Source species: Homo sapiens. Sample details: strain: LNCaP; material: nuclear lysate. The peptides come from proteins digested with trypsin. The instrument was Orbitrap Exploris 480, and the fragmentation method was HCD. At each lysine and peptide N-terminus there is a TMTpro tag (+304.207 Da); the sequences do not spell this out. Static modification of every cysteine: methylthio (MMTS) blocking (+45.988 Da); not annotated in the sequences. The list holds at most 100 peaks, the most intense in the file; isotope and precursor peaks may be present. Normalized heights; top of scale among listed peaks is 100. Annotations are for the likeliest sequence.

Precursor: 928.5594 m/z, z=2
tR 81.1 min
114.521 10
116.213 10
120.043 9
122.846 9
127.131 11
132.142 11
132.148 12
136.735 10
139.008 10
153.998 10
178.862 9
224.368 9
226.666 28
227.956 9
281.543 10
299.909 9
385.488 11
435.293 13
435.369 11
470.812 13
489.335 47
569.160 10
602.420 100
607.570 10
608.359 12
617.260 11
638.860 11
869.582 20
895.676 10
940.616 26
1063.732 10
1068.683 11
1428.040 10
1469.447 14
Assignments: b2 +IA at 489.335 | b3 +I at 602.420 | b6 +PGL at 869.582 | b7 +A at 940.616 | b9 +GA at 1068.683 | reporter at 127.131 | reporter at 132.142 | reporter at 132.148
Proposed peptide: IAIPGLAGAGNSVLLVS, 90%
Modified residues: only the fixed ones; Molecular formula: C78[13C]7H147N19[15N]2O24; Calculated mass: 1855.1103 Da; Intensity explained: 45%; Bond coverage: 5 of 16; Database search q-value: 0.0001; Source protein: Polypyrimidine tract-binding protein 1 (PTBP1, P26599); Protein positions: 352-368; Neutral mass: 1855.104 Da; Termini: one end was not made by the enzyme